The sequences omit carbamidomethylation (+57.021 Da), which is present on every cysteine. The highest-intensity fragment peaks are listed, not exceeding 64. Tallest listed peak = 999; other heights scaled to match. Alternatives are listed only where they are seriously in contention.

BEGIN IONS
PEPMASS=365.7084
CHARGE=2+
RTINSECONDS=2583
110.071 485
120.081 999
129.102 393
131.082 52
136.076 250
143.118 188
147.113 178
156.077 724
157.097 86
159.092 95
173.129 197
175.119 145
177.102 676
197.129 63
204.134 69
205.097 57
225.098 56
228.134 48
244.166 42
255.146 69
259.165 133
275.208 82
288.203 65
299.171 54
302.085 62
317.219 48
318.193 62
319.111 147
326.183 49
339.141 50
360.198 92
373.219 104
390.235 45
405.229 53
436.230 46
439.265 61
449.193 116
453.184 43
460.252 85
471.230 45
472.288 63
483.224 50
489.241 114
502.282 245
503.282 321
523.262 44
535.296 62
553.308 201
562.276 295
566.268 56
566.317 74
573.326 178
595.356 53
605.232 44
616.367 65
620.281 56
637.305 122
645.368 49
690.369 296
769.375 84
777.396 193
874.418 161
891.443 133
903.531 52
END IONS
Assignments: 147.113 [y1]; 204.134 [y2]; 317.219 [y3]; 503.282 [y5]; 616.367 [y6]; 228.134 [b3]; 129.102 [y1-H2O]
Suggested sequence: GGLGEIGK
Certainty: fair

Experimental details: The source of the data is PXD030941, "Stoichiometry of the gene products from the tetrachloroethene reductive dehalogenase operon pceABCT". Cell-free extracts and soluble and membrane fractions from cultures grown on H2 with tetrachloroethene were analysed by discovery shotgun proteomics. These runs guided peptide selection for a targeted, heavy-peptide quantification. Protein cleavage by trypsin. Measured on Orbitrap Exploris 480.